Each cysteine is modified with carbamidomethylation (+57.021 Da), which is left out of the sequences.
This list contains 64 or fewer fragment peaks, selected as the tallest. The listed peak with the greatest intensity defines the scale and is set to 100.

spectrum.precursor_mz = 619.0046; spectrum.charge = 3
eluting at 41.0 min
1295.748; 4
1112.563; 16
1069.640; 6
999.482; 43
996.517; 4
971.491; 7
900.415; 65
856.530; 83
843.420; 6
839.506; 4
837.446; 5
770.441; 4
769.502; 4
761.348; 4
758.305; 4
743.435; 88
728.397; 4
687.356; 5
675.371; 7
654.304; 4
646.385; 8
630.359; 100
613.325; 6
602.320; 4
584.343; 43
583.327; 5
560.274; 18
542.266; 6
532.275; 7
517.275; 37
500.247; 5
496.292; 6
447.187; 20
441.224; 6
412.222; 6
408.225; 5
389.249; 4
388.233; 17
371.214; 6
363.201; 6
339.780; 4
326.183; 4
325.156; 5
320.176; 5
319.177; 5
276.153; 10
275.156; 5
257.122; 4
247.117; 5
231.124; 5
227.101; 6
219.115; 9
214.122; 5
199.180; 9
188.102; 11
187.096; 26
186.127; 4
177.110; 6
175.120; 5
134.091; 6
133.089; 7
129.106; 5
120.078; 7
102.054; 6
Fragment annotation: 175.120 (y1); 388.233 (y3); 517.275 (y4); 630.359 (y5); 743.435 (y6); 856.530 (y7); 1069.640 (y10); 1295.748 (y12); 447.187 (b4); 560.274 (b5); 900.415 (b9); 999.482 (b10); 1112.563 (b11); 500.247 (y4-17); 839.506 (y7-17); 542.266 (b5-18); 219.115 (a2); 971.491 (a10); 613.325 (precursor-17^3); 227.101 (int(PE)); 102.054 (imm(E))
Peptide: M[+15.9949]VAELPEGGVLLLENVR
Estimated probability: 0.99
Alternative assignments: none
Intensity explained: 65% | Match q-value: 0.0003 | Observed mass: 1853.992 Da | Order not shown by the fragments: M1-E4, P6-E7, N15-V16

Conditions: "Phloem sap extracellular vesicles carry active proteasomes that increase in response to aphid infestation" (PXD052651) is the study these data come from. The specimen is from Cucumis melo var. momordica. The study characterises the proteome of extracellular vesicles isolated from melon phloem sap and asks how it changes in response to aphid infestation. Vesicle samples from aphid-infested and non-infested plants were analysed; each run holds two pooled samples, with two runs per condition. The sample: material: phloem sap extracellular vesicles. The digesting enzyme was trypsin. Run on TripleTOF 5600.